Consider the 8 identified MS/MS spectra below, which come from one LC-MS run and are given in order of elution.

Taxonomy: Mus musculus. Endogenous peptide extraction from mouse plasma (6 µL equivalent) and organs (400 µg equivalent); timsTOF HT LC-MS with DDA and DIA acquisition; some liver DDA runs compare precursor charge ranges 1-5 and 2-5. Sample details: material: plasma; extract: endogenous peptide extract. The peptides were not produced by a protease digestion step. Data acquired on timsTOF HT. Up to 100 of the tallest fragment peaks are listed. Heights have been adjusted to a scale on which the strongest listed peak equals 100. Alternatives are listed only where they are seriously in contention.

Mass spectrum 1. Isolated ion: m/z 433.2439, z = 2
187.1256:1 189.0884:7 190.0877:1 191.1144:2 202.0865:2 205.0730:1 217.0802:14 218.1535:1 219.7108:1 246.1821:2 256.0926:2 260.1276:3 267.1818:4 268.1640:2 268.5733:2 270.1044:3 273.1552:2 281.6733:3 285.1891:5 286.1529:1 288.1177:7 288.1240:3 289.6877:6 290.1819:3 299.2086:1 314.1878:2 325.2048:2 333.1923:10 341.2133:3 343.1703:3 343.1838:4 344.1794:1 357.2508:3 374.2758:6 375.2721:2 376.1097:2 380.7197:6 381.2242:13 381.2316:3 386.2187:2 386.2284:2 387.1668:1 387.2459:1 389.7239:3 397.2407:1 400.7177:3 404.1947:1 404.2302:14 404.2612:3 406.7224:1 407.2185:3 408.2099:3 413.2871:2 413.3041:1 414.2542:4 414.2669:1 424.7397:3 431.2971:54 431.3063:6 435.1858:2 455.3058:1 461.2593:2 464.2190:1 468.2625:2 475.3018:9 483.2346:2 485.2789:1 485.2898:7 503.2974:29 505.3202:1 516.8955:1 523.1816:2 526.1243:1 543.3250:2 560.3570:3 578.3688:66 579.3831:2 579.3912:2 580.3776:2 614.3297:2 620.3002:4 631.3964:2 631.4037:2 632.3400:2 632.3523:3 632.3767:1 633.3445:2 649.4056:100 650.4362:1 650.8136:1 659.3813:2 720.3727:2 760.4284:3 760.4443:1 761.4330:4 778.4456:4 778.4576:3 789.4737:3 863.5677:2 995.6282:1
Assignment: SEAFGKVK
Assignment confidence: confident
Mods: none; Calculated mass: 864.4705 Da; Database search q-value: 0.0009
Identified fragments: y6+ (649.4056); y5+ (578.3688); y4+ (431.2971); internal-AFGK (404.2302); b2+ (217.0802); internal-FGK (333.1923); b3+ (288.1177); a2+ (189.0884); y3+ (374.2758); y7-H2O++ (380.7197); y5++ (289.6877); y7+ (778.4456); b6+ (620.3002); y7-NH3+ (761.4330); b3-H2O+ (270.1044); y7-H2O+ (760.4284); a3+ (260.1276); y7++ (389.7239); y3-NH3+ (357.2508); y2+ (246.1821); y4-H2O+ (413.2871); b4+ (435.1858); y6++ (325.2048); y6-NH3+ (632.3767); y4-NH3+ (414.2669)

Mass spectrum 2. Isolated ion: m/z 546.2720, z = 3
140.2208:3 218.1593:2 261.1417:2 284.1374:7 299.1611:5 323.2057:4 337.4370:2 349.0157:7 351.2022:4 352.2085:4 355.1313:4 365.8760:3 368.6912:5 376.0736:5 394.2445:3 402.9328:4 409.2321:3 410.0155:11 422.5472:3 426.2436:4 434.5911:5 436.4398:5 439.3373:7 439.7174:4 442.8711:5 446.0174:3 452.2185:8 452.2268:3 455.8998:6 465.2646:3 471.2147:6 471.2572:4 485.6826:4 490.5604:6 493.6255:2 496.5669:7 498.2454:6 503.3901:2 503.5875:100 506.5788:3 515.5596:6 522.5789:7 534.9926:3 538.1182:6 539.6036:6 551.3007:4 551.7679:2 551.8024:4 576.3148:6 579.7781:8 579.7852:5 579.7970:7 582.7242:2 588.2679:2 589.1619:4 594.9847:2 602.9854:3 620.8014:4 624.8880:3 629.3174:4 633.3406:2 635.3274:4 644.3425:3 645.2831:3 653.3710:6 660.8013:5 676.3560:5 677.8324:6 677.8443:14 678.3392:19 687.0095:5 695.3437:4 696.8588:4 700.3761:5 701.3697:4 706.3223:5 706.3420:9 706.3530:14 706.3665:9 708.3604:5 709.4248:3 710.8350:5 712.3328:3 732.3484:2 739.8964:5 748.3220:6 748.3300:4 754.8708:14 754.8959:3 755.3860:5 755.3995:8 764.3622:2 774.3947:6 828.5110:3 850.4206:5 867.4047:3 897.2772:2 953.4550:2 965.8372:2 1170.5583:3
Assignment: GAPGPVGPAGKNGDRGET
Assignment confidence: probable
Mods: none; Calculated mass: 1635.7965 Da; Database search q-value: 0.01
Identified fragments: y16+++ (503.5875); y16++ (754.8708); y15++ (706.3530); y14++ (677.8443); y12++ (579.7781); y7+ (748.3220); y13-NH3++ (620.8014); y13++ (629.3174); b8+ (633.3406)

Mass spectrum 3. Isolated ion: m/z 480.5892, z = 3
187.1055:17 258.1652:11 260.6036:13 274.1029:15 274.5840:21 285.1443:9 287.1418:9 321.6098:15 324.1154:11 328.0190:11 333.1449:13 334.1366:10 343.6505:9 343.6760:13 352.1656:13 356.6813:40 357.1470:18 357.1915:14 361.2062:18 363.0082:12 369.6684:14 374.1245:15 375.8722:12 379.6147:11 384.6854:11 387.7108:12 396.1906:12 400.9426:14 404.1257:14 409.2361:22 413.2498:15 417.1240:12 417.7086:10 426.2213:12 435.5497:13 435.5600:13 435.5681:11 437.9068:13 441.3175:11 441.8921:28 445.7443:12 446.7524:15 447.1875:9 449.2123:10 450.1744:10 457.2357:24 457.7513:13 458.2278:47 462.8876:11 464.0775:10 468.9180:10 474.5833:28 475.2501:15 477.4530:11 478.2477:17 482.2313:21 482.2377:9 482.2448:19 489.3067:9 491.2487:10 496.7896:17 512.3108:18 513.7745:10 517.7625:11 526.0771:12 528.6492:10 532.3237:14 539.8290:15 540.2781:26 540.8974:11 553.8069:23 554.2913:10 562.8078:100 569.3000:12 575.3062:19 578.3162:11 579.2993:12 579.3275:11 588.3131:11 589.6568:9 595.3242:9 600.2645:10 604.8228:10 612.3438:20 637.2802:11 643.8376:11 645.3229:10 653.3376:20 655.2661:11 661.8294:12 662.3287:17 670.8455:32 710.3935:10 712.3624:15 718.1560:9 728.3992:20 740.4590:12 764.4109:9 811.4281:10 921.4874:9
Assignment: ESVGKGAVHDVKDV
Assignment confidence: confident
Mods: none; Calculated mass: 1438.7416 Da; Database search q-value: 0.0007
Identified fragments: y11++ (562.8078); internal-DVKD (458.2278); y6++ (356.6813); precursor-H2O+++ (474.5833); b11++ (540.2781); y11-H2O++ (553.8069); b10-NH3++ (482.2313); y12++ (612.3438); b8+ (728.3992); b13-NH3++ (653.3376); y5+ (575.3062); y3+ (361.2062); b13++ iso1 (662.3287); y6+ (712.3624); b13++ (661.8294); y7+ (811.4281); b8-H2O+ (710.3935); y11-NH3++ (554.2913); y9-H2O+ (921.4874); b12-H2O++ (595.3242)

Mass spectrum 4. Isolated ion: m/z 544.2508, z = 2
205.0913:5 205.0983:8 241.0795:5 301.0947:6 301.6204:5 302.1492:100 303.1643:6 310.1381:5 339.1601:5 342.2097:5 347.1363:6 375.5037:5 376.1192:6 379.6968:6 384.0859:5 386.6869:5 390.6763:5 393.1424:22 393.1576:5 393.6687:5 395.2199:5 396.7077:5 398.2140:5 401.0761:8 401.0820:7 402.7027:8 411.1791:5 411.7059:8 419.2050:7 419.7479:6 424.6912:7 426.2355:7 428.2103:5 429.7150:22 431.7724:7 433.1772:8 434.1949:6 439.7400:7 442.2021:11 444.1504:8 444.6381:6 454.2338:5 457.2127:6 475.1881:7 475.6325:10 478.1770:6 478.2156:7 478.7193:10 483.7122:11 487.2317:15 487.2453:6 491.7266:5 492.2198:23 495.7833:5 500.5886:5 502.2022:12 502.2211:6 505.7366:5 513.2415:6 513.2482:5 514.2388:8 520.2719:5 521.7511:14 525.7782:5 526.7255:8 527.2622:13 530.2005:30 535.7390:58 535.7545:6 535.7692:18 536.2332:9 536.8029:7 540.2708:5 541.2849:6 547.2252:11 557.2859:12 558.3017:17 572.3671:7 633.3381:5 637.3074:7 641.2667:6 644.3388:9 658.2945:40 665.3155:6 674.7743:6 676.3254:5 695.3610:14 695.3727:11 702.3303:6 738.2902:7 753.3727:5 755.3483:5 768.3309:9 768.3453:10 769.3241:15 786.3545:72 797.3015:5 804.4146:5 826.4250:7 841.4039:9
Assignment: NDYHKQPW
Assignment confidence: confident
Mods: none; Calculated mass: 1086.4883 Da; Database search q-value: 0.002
Identified fragments: y2+ (302.1492); b6+ (786.3545); precursor-NH3++ (535.7390); b5+ (658.2945); b4+ (530.2005); y6++ (429.7150); b3+ (393.1424); y4+ (558.3017); y7++ (487.2317); b6-NH3+ (769.3241); y5+ (695.3610); a4+ (502.2022); internal-YHKQ (557.2859); b7++ (442.2021); b6-H2O+ (768.3453); y7-NH3++ (478.7193); y6-NH3+ (841.4039); y1+ (205.0983); y7-H2O++ (478.2156); b3-NH3+ (376.1192); b5-NH3+ (641.2667); y4-NH3+ (541.2849)

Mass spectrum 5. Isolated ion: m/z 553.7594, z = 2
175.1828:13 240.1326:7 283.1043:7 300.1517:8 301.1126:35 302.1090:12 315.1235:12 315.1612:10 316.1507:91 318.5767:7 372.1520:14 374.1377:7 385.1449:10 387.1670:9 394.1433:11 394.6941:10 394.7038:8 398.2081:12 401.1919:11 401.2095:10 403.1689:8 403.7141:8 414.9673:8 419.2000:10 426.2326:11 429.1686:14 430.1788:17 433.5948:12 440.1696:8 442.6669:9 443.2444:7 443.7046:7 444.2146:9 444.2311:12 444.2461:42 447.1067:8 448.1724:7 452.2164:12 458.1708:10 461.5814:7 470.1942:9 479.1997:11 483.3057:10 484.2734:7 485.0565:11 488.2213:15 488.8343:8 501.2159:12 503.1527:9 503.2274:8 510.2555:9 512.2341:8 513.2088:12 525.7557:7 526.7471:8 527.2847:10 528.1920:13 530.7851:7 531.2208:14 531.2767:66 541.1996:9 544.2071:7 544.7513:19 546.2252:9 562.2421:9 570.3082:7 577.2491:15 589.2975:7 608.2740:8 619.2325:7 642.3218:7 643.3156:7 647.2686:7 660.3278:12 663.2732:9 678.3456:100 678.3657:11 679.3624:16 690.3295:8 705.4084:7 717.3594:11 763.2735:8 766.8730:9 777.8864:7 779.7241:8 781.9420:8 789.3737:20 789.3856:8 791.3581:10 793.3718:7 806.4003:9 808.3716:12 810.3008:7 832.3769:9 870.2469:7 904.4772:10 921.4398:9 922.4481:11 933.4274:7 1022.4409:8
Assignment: GGADQFSKPEA
Assignment confidence: confident
Mods: none; Calculated mass: 1105.5040 Da; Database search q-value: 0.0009
Identified fragments: y6+ (678.3456); y3+ (316.1507); y5+ (531.2767); y4+ (444.2461); b4+ (301.1126); y7-NH3+ (789.3737); precursor-H2O++ (544.7513); y9-NH3++ (488.2213); internal-GADQ (372.1520); b5+ (429.1686); y6-H2O+ (660.3278); y8-H2O++ (452.2164); y4-H2O+ (426.2326); b8+ (791.3581); b7+ (663.2732); y8+ (921.4398); y7+ (806.4003); y7-H2O++ (394.7038); b4-H2O+ (283.1043)

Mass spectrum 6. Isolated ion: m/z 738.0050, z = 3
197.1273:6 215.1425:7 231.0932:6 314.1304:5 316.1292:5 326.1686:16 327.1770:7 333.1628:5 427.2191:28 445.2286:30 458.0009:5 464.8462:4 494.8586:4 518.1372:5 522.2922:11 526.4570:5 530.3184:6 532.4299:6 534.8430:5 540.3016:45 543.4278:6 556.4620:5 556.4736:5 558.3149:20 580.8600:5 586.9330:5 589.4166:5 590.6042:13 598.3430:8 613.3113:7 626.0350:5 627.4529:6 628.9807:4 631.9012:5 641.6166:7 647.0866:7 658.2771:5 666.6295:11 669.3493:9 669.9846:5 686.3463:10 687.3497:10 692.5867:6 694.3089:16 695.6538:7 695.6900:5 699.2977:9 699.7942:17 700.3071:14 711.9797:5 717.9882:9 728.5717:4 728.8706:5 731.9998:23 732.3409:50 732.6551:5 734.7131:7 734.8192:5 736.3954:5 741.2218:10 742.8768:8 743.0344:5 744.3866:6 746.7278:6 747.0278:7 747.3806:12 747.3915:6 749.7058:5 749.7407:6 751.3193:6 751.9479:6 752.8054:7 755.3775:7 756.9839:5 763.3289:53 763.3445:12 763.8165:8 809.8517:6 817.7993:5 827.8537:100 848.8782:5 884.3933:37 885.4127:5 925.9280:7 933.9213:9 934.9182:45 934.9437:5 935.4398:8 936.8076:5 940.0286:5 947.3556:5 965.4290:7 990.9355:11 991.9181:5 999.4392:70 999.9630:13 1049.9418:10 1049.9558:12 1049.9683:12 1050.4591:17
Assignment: LTETIEGADAEDGHSPGEQQK
Assignment confidence: probable
Mods: none; Calculated mass: 2210.9927 Da; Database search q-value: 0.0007
Identified fragments: y16++ (827.8537); y19++ (999.4392); y15++ (763.3289); precursor-H2O+++ iso1 (732.3409); y18++ (934.9182); b5-H2O+ (540.3016); y17++ (884.3933); b4+ (445.2286); b4-H2O+ (427.2191); precursor-H2O+++ (731.9998); b5+ (558.3149); y20++ iso1 (1050.4591); b3-H2O+ (326.1686); y20+++ (700.3071); y20++ (1049.9558); y19-NH3++ (990.9355); y19+++ (666.6295); b6+ (687.3497); y6+ (686.3463); b6-H2O+ (669.3493); y13++ (699.2977); b2+ (215.1425); y7-H2O+ (755.3775); b7+ (744.3866); b2-H2O+ (197.1273); a5+ (530.3184); y14++ (734.8192)

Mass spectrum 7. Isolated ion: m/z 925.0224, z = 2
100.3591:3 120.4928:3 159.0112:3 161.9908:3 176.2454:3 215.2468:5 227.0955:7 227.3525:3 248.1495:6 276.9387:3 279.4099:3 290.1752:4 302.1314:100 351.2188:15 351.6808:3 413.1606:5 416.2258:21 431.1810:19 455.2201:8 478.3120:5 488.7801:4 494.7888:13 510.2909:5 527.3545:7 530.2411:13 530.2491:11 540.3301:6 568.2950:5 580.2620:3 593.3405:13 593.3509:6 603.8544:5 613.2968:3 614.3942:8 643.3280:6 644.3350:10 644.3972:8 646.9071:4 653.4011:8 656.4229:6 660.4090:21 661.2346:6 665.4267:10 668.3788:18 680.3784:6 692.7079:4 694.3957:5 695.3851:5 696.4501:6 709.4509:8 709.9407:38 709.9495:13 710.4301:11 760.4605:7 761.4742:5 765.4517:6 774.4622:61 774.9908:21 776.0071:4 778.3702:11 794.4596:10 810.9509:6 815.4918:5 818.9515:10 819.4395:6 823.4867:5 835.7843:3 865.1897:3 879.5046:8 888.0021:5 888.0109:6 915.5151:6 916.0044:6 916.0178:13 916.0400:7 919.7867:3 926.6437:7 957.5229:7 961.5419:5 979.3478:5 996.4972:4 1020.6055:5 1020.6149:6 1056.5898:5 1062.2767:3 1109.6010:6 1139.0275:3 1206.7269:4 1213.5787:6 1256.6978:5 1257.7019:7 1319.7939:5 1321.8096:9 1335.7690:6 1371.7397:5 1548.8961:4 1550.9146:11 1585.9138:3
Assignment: LVHKDTVVKSVIVEPEG
Assignment confidence: confident
Mods: none; Calculated mass: 1848.0357 Da; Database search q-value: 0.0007
Identified fragments: y3+ (302.1314); b14++ (774.4622); b13++ (709.9407); b12++ (660.4090); y4+ (431.1810); b5+ (593.3405); precursor-H2O++ (916.0178); y5+ (530.2491); y15++ (818.9515); y9+ (957.5229); y12+ iso1 (1257.7019); y6+ (643.3280); b9+ (1020.6149); b14-H2O++ (765.4517); y12+ (1256.6978); b4+ (478.3120); b12+ (1319.7939); y4-H2O+ (413.1606); b11++ (603.8544); b6+ (694.3957); y10+ (1056.5898); y13+ (1371.7397); b11+ (1206.7269)

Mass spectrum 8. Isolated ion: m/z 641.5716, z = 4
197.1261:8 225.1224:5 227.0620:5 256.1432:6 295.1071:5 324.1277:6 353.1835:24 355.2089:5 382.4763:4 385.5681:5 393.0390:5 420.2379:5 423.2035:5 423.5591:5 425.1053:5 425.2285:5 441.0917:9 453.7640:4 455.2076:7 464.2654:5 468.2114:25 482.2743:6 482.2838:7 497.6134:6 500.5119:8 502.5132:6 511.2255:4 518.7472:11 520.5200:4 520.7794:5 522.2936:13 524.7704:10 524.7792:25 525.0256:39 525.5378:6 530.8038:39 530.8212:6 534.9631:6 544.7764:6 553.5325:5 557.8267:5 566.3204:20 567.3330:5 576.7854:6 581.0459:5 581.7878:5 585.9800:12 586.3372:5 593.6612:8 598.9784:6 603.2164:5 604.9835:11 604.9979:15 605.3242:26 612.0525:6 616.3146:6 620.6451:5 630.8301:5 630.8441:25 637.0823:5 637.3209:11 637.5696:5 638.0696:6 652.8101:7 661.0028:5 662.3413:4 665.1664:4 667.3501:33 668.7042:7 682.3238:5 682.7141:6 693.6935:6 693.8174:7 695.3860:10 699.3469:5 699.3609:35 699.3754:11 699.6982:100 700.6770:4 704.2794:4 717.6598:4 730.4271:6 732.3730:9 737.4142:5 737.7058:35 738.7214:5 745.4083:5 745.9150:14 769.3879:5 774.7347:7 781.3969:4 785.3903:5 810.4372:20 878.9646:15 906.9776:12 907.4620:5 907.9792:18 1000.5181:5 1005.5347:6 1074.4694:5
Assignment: [Gln->pyro-Glu]-QLQDPWGHETKEAPGPVHLRER
Assignment confidence: probable
Mods: cyclisation to pyroglutamate on the N-terminus; Calculated mass: 2562.2728 Da; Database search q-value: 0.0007
Identified fragments: y9++ (530.8038); y19+++ (737.7058); y18+++ (699.3609); y11++ (630.8441); b4+ (468.2114); b3+ (353.1835); y10++ (566.3204); y9-NH3++ (522.2936); y16++ (906.9776); y15+++ (585.9800); precursor-NH3++++ (637.3209); y16+++ (604.9835); a2+ (197.1261); internal-GHE (324.1277); y8++ (482.2743); precursor-H2O++++ (637.0823); y13++ (745.4083); b9+ (1074.4694); b2+ (225.1224); y19++++ (553.5325); precursor-NH3++++ iso1 (637.5696); y7++ (453.7640)